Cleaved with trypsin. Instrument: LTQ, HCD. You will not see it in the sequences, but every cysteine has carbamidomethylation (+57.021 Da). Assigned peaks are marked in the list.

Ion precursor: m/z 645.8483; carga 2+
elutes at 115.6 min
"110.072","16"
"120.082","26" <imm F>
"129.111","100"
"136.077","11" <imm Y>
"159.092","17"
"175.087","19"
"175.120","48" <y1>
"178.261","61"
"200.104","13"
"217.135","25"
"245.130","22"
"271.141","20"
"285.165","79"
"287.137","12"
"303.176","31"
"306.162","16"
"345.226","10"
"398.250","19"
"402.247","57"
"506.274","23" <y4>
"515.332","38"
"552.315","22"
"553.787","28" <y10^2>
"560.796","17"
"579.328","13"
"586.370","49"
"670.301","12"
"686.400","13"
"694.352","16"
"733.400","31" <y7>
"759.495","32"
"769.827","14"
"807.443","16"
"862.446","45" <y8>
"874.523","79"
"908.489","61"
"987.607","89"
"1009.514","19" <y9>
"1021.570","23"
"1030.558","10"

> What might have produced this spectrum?
LAPFEGAVPAYR, probability 99%

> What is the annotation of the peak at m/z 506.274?
At m/z 506.274: y4, corresponding to the last 4 residues (PAYR), charge 1+.